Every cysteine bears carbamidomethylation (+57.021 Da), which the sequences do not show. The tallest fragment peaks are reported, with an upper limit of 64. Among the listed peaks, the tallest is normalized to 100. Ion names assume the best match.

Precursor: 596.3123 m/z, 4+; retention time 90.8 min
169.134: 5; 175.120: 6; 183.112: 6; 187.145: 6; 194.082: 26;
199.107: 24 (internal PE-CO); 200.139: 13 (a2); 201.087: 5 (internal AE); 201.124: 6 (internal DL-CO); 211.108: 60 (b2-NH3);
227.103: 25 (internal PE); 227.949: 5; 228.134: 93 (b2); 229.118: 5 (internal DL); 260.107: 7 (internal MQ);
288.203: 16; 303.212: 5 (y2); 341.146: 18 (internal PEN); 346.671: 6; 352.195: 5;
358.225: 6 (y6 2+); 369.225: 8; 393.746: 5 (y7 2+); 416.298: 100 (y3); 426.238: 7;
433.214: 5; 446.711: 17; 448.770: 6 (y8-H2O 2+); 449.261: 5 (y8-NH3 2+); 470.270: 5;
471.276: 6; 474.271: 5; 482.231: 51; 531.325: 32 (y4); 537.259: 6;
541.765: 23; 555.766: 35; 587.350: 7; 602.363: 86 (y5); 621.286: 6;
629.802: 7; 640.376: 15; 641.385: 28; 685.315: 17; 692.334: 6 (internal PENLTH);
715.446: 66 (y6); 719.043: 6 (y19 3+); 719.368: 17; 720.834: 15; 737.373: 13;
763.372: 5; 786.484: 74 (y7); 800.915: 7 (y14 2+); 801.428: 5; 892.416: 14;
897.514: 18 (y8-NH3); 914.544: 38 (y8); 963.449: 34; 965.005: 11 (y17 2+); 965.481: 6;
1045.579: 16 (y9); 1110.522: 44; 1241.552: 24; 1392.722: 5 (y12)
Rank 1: VQPENLTHAEAFMQALADLRK (secure)
Modified residues: none | Chemical formula: C104H168N30O32S | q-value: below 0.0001 | Residues the ladder does not order: V1-Q2, P3-E4, N5-T7, H8-A9, E10-F12, R20-K21

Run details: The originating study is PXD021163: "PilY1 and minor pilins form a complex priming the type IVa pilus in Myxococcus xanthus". This sample is of Myxococcus xanthus DK 1622 origin. Sample conditions: strain: DK1622 derivative. Digestion: trypsin. Spectra from Q Exactive.